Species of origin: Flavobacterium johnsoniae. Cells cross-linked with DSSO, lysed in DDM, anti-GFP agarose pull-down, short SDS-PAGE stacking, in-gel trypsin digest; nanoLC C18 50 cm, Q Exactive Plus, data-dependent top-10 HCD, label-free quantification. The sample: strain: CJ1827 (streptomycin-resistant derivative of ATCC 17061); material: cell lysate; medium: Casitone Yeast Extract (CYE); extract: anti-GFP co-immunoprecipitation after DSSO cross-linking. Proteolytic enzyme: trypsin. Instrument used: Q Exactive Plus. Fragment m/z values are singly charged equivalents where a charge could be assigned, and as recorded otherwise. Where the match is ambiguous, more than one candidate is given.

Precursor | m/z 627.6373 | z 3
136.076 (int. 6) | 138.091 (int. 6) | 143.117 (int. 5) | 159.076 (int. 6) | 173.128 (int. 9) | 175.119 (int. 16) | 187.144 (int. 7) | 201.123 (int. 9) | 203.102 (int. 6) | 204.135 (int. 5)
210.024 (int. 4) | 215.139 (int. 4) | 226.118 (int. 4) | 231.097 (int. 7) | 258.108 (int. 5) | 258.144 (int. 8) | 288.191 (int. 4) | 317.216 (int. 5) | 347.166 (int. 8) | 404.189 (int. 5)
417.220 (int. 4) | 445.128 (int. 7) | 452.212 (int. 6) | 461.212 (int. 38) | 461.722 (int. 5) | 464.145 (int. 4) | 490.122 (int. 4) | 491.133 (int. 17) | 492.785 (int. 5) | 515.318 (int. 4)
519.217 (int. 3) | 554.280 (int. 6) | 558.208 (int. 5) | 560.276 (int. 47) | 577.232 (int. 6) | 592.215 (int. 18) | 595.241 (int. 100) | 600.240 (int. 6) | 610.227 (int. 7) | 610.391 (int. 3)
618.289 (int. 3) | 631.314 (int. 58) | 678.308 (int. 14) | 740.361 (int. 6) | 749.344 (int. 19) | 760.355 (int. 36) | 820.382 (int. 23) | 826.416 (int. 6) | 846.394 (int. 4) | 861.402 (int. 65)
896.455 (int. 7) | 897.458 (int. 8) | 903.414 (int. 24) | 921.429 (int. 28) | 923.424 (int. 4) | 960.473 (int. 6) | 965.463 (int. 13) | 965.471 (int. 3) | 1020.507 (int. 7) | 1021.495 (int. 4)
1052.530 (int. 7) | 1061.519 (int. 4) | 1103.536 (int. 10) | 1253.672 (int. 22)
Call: KYEAE(+57.02)AATVTEAVNGDR 35% / KYE(+57.02)AEAATVTEAVNGDR 25% / K(+57.02)YEAEAATVTEAVNGDR 5%
These differ only in where the modification sits.
Fragment ions for the leading candidate: 861.402: y8+, 631.314: y6+, 560.276: y5+, 461.212: y4+, 760.355: y7+, 921.429: b8+, 903.414: b8-H2O+, 820.382: b7+, 749.344: b6+, 175.119: y1+, 678.308: b5+, 1103.536: b10-H2O+, 201.123: int. TV, 173.128: int. TV-CO, 347.166: y3+, 231.097: int. TE, 203.102: int. TE-CO, 960.473: y9+, 452.212: b8-H2O++, 136.076: immonium Y, 258.108: int. AE(+57.02), 1061.519: y10+